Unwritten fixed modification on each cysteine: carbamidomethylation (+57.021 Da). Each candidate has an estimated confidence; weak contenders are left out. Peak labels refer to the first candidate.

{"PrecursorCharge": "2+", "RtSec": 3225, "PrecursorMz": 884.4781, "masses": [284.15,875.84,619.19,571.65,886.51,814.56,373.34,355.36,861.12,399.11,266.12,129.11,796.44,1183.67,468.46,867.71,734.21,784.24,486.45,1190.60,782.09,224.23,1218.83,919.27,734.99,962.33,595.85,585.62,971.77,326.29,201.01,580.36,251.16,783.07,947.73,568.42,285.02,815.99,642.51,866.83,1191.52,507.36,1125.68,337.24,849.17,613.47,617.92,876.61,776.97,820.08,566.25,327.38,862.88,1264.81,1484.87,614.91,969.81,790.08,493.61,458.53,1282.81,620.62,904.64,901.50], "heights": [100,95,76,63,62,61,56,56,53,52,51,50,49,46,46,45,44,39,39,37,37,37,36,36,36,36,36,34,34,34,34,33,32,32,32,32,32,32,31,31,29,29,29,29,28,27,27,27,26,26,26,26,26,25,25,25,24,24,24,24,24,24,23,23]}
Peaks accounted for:
284.15 y2
875.84 parent-H2O++
373.34 b4
355.36 b4-H2O
399.11 y3
129.11 y1-H2O
1183.67 y10
486.45 b5
585.62 b6
849.17 y15++
613.47 y5
1264.81 y11-H2O
1484.87 b14
969.81 y8
458.53 a5
1282.81 y11
Interpretation: ASTLIVVDDIKVDN[+0.9840]HK (prob. 99%)
Mods: deamidation on N14; Calculated mass: 1766.9414 Da; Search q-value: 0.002; From protein: Large ribosomal subunit protein uL4 (rplD, A9W4Q2); Position in protein: 119-134

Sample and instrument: Species of origin: Methylorubrum extorquens PA1. Conditions of this sample: strain: PA1; material: bacterial cells. Digestion: trypsin. For these measurements the instrument was Orbitrap Fusion and fragmentation was done by HCD. The fragment scans are low resolution (about ±0.5 m/z).